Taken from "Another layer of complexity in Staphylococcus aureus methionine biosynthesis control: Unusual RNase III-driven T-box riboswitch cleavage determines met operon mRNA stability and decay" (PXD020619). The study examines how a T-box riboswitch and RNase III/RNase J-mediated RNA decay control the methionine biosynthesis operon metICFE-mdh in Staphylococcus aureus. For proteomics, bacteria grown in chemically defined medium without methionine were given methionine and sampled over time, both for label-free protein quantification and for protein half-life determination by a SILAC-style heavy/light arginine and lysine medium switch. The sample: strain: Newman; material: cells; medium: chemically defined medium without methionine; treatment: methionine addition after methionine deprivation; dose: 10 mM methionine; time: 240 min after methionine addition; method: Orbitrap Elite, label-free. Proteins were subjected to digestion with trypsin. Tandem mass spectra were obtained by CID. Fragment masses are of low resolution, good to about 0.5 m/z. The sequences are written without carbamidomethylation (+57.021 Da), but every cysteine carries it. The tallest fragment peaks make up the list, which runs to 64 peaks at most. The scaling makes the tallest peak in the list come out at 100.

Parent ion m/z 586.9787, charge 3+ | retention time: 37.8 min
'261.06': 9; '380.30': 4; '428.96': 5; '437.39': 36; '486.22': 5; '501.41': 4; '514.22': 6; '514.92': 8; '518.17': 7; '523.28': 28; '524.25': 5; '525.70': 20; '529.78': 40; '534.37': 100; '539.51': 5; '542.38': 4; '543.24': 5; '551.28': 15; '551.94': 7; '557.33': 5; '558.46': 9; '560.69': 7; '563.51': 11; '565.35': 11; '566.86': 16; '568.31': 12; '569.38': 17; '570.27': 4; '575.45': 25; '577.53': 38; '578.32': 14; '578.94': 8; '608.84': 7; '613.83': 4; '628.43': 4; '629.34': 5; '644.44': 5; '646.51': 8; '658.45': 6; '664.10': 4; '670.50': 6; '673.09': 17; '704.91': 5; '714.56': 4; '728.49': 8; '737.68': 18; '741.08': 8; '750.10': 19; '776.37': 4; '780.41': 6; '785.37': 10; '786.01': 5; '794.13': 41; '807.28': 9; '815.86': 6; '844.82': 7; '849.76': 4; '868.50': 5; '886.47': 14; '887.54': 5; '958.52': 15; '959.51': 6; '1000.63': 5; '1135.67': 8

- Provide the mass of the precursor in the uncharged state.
  A neutral mass of 1757.914 Da follows from (m/z − 1.00728) × 3.

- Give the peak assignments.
  * 261.06 = y2
* 380.30 = y6^2
* 437.39 = y7^2
* 518.17 = y4
* 529.78 = y13^3
* 543.24 = b5
* 551.28 = y9^2
* 563.51 = y14^3
* 608.84 = y10^2
* 628.43 = y5-H2O
* 629.34 = y5-NH3
* 646.51 = y5
* 658.45 = b6
* 673.09 = y11^2
* 737.68 = y12^2
* 750.10 = b13^2
* 794.13 = y13^2
* 807.28 = b14^2
* 868.50 = b8-H2O
* 886.47 = b8
* 887.54 = b8 iso1
* 1000.63 = b9

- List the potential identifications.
  ATLEKDIDNLQKENK (confident)

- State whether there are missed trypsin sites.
  2, namely after K5 and K12.

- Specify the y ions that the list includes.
  y2, y4, y5, y6, y7, y9, y10, y11, y12, y13 and y14.